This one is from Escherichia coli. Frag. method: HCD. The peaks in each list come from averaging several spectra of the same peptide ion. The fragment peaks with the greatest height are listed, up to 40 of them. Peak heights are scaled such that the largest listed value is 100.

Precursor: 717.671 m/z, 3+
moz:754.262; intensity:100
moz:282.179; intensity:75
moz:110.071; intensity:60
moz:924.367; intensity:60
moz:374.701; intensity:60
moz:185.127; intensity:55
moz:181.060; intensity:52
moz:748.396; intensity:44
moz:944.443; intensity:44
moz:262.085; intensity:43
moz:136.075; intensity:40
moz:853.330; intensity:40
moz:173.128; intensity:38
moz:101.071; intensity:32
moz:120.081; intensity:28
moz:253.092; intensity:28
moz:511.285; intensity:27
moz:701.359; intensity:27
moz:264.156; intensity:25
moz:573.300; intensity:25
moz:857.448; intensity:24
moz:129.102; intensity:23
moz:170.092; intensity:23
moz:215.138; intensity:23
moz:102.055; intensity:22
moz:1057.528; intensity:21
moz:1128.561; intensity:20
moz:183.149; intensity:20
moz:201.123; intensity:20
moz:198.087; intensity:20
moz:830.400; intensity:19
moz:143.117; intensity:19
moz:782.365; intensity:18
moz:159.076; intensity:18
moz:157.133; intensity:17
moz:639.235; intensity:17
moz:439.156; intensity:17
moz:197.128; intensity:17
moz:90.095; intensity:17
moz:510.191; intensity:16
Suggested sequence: HDGEAEDVAVALNEQYQPR(+10) [0.99]
PTMs: a heavy SILAC label on R19
Elemental formula: C84[13C]6H137N23[15N]4O34
Monoisotopic mass: 2149.9904 Da
Explained intensity: 56%
Bonds covered: 15 of 18
From protein: Glycine--tRNA ligase beta subunit (glyS, P00961)
Residues: 419-437
Peak labels: y1+ +R(+10) 185.127, y2+ +P 282.179, y4+ +YQ 573.300, y5+ +Q 701.359, y6+ +E 830.400, y7+ +N 944.443, y8+ +L 1057.528, y9+ +A 1128.561, b2+ +HD 253.092, b4+ +GE 439.156, b5+ +A 510.191, b6+ +E 639.235, b7+ +D 754.262, b8+ +V 853.330, b9+ +A 924.367, Imm-Q 101.071, Imm-E 102.055, Imm-H 110.071, Imm-Y 136.075